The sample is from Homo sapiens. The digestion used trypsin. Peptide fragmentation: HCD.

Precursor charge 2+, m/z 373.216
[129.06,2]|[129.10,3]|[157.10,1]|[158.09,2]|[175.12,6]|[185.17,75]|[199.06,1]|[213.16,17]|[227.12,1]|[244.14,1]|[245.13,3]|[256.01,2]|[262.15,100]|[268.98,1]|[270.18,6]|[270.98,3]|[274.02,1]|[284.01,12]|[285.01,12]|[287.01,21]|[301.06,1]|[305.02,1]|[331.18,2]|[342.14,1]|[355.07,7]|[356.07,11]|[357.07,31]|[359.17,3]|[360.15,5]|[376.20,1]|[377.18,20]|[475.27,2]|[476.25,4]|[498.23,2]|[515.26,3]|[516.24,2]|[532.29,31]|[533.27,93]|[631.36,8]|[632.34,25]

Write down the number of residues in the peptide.
It has 7 residues.

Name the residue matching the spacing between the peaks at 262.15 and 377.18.
Observed 115.03, residue mass 115.03, matched to asparagine (N) with deamidation.

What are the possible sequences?
  IVGVN(+0.98)SR (0.99)

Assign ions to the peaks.
y1 (175.12), y2 (262.15), y3 (377.18), y4 (476.25), y5 (533.27), y6 (632.34), b2 (213.16), b3 (270.18), y1-NH3 (158.09), y2-H2O (244.14), y2-NH3 (245.13), y3-H2O (359.17), y3-NH3 (360.15), y5-H2O (515.26), y5-NH3 (516.24), a2 (185.17), int. VG-CO (129.10), int. VG (157.10)

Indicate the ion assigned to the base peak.
What appears at m/z 262.15 is y2, namely the last 2 residues (SR), charge 1+.

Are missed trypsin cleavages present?
No site was missed.